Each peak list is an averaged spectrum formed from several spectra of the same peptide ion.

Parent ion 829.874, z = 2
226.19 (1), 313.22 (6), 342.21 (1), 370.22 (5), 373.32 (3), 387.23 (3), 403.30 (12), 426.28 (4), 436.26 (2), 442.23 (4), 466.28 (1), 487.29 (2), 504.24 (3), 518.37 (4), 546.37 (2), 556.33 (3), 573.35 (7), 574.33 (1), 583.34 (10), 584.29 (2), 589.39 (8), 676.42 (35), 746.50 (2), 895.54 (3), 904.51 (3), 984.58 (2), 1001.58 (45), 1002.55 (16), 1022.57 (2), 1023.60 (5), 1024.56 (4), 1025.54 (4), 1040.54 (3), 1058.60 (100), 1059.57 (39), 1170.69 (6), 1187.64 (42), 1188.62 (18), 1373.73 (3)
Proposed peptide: GGGGGWEGPEVSADEVR 99%
Formula: C69H103N21O27
Calculated monoisotopic mass: 1657.7332 Da
Residues whose order the peaks leave open: E10-V11, E15-R17
What each peak is: 403.30 -> y3, 518.37 -> y4, 573.35 -> a7, 583.34 -> b7-18, 589.39 -> y5, 676.42 -> y6, 904.51 -> y8, 984.58 -> y9-17, 1001.58 -> y9, 1002.55 -> y9 isotope, 1040.54 -> y10-18, 1058.60 -> y10, 1059.57 -> y10 isotope, 1170.69 -> y11-17, 1187.64 -> y11, 1188.62 -> y11 isotope, 1373.73 -> y12

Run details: Taxon: Zea mays. Fragmentation = HCD. Fragments were measured at unit resolution, so match them within 0.5 m/z.